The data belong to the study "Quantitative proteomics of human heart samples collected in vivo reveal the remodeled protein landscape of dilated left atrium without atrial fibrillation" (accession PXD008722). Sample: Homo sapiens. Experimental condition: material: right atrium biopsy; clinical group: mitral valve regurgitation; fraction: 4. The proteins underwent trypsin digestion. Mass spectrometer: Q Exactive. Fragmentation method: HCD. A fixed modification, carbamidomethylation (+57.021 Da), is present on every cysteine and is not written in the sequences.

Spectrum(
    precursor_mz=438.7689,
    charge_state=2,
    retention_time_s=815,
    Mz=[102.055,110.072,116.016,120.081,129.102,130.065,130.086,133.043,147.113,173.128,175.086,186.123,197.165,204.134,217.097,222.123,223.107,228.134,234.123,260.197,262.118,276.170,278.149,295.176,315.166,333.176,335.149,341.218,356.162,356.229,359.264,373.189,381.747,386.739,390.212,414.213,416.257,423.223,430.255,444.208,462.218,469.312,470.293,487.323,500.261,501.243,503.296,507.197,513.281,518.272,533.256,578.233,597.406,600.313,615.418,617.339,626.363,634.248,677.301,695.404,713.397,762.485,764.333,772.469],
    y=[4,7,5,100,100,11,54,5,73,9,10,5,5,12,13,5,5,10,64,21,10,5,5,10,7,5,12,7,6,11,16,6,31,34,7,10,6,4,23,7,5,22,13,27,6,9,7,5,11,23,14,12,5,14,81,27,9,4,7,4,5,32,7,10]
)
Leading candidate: NFKQVLK
Confidence: 99%
Modified residues: none | Elemental formula: C41H69N11O10 | Precursor error: +0.4 ppm | Share of listed intensity explained: 73% | Bond coverage: 6 of 6 | Source protein: Calsequestrin-2 (CASQ2, O14958) | Species: Homo sapiens | Precursor neutral mass: 875.523 Da | Residues the ladder does not order: none
Peak assignments:
  147.113 y1 +K
  260.197 y2 +L
  359.264 y3 +V
  487.323 y4 +Q
  615.418 y5 +K
  762.485 y6 +F
  381.747 y6^2
  262.118 b2 +NF
  390.212 b3 +K
  518.272 b4 +Q
  617.339 b5 +V
  129.102 y1-18
  130.086 y1-17
  469.312 y4-18
  470.293 y4-17
  373.189 b3-17
  500.261 b4-18
  501.243 b4-17
  600.313 b5-17
  713.397 b6-17
  234.123 a2
  430.255 p-17^2
  228.134 int QV
  276.170 int FK
  341.218 int QVL
  356.229 int KQV
  503.296 int FKQV
  120.081 immonium F